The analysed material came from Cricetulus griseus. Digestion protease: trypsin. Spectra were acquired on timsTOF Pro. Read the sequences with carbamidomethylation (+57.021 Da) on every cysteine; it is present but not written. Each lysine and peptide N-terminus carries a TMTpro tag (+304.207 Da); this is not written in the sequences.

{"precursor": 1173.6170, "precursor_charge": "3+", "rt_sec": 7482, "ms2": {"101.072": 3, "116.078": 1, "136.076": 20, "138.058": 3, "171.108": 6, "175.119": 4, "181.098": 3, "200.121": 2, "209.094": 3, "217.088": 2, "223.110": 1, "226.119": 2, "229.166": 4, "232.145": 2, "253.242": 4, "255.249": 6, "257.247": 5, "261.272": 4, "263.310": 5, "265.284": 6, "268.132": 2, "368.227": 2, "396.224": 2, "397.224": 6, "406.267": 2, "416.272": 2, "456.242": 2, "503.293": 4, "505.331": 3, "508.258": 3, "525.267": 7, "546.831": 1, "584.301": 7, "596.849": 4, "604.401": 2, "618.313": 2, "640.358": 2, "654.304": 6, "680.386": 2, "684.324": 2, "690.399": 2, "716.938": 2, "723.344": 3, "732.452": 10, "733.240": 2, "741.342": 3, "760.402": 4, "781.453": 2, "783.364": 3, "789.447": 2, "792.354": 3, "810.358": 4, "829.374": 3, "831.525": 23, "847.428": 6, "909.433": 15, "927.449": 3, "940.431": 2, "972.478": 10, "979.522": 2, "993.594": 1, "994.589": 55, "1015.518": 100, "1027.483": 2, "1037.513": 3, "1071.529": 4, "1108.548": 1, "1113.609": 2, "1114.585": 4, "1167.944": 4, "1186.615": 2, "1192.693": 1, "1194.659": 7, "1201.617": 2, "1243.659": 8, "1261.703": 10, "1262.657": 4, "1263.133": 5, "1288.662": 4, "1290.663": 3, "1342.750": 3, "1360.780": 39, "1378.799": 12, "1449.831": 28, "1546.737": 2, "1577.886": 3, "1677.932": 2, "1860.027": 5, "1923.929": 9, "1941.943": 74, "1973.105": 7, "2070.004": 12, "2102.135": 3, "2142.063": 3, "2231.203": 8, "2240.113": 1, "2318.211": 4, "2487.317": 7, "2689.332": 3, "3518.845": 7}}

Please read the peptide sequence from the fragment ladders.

The uncharged mass of the precursor at m/z 1173.6170 (3+) is 3517.829 Da.

Starting from water plus a proton (19.018), the y series reads from the C-terminus:
y1 175.119: +156.101 = R
y2 232.145: +57.026 = G
y(n) 503.293: +271.148 = a mass that would fit D + R
y(n) 760.402: +257.109 = a mass that would fit A + W, or E + Q
y(n) 847.428: +87.026 = S
y(n) 1015.518: +168.090 = a mass that would fit A + P
y(n) 1114.585: +99.067 = V
y(n) 1201.617: +87.032 = S
y(n) 1288.662: +87.045 = S
y(n) 1546.737: +258.075 = a gap consistent with E + E
y(n) 1941.943: +395.206 = an unread stretch
y(n) 2070.004: +128.061 = Q
y(n) 2240.113: +170.109 = a mass that would fit A + V, or G + L/I
Step from the final y ion to the whole peptide (MH+): 1278.72 = an unread stretch

In the b series, reading runs from the N-terminus and begins at a proton (1.007):
b1 406.267: +405.260 = T with the terminal +304.21
b2 505.331: +99.064 = V
b3 604.401: +99.070 = V
b4 732.452: +128.051 = Q
b5 831.525: +99.073 = V
b6 994.589: +163.064 = Y
b8 1192.693: +198.104 = a mass that would fit P + T
b10 1378.799: +186.106 = a mass that would fit S + V
b11 1449.831: +71.032 = A
b12 1577.886: +128.055 = Q
b(n) 1860.027: +282.141 = an unread stretch
b(n) 1973.105: +113.078 = L/I
b(n) 2102.135: +129.030 = E
b(n) 2318.211: +216.076 = a mass that would fit D + T, or E + S

From b 1192.693, y 2240.113 and the neutral mass: 87.04 = S
From b 1378.799, y 2240.113 and the neutral mass: 99.07 = V
From b 2102.135, y 1288.662 and the neutral mass: 129.05 = E

What the steps support is TVVQVY[198.104 Da]SVAQ[282.141 Da]LEESSV[168.090 Da]S[257.109 Da][271.148 Da]GR; they leave the rest open. Read L as L or I.

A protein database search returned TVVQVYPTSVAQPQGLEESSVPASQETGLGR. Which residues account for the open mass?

- PT: calculated 198.100, observed 198.104
- PQG: calculated 282.133, observed 282.141
- PA: calculated 168.090, observed 168.090
- QE: calculated 257.101, observed 257.109
- TGL: calculated 271.153, observed 271.148
Its calculated mass is 3517.822 Da, and the precursor gives 3517.829.

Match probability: 99%
Identified fragments:
- imm Q, 101.072
- imm Y, 136.076
- y1, 175.119
- internal QP, 226.119
- y2, 232.145
- internal VAQP, 396.224
- b1, 406.267
- y5, 503.293
- b2, 505.331
- y10²⁺, 508.258
- internal PQGLE, 525.267
- internal PTSVAQ, 584.301
- b3, 604.401
- b4, 732.452
- y7, 760.402
- b5, 831.525
- y8, 847.428
- b6, 994.589
- y10, 1015.518
- y11, 1114.585
- parent-NH3³⁺, 1167.944
- b8, 1192.693
- y12, 1201.617
- b9-H2O, 1261.703
- y25²⁺, 1263.133
- y13, 1288.662
- b10-H2O, 1360.780
- b10, 1378.799
- b11, 1449.831
- y15, 1546.737
- b12, 1577.886
- b15, 1860.027
- y19-H2O, 1923.929
- y19, 1941.943
- b16, 1973.105
- y20, 2070.004
- b17, 2102.135
- b18, 2231.203
- y22, 2240.113
- b19, 2318.211
- b21-NH3, 2487.317
- parent, 3518.845